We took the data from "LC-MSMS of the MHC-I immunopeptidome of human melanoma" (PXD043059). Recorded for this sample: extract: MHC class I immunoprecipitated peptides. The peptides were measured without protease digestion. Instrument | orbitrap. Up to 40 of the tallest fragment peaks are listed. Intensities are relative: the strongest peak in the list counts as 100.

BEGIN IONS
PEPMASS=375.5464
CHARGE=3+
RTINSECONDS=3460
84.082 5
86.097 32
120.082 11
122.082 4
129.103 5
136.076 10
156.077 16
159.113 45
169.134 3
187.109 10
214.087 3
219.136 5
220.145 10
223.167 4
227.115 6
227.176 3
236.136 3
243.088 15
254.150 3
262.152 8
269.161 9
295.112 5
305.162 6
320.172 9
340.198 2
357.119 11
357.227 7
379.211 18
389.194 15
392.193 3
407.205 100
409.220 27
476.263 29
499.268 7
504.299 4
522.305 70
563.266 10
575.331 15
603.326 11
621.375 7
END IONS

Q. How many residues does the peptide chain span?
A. It contains 9 residues.

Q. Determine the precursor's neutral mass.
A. With 1.00728 as the proton mass, (m/z − 1.00728) × 3 = 1123.617 Da.

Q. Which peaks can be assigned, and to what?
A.
86.10  imm(L/I)
120.08  imm(F)
136.08  imm(Y)
305.16  y2-NH3
320.17  b2
357.23  internal LSR
379.21  a3
389.19  b3-H2O
392.19  y3-NH3
407.21  b3
409.22  y3
504.30  y4-H2O
522.31  y4
575.33  a5
603.33  b5
621.38  y5

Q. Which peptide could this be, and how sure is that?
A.
- RYSPVLSRF (almost certain, 99%)

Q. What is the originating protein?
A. Conserved oligomeric Golgi complex subunit 1 (COG1, Q8WTW3), residues 165 to 173.

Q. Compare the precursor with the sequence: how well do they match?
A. By calculation the m/z is 375.5452, which means an error of +3.1 ppm.

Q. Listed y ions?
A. y3, y4 and y5.